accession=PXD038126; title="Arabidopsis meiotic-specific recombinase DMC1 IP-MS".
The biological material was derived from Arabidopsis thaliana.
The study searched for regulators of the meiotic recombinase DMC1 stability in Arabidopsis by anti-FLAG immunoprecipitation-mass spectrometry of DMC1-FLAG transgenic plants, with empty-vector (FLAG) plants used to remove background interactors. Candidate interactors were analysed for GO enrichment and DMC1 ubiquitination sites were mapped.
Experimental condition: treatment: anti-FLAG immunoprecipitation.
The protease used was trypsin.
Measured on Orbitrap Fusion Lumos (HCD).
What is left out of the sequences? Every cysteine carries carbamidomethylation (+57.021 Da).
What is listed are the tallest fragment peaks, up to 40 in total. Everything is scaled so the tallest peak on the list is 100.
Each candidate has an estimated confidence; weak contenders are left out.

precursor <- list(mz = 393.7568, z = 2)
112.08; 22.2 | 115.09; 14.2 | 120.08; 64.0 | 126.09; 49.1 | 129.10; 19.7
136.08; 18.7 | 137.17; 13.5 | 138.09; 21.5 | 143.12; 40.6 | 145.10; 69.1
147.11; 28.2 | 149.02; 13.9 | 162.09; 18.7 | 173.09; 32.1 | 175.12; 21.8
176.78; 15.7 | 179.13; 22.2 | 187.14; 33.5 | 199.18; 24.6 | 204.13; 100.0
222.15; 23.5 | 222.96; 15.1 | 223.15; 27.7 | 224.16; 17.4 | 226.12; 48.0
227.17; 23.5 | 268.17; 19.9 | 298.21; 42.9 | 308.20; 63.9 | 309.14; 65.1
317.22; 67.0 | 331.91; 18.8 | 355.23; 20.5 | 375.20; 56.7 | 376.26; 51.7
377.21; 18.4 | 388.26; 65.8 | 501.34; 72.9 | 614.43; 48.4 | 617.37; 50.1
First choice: ATLLALGK [80%]; else ATILALGK [20%]
Measured neutral mass: 785.499 Da
Identified fragments (first sequence): 129.10 (y1-18), 145.10 (a2), 147.11 (y1), 173.09 (b2), 204.13 (y2), 268.17 (b3-18), 298.21 (internal LLA), 317.22 (y3), 388.26 (y4), 501.34 (y5)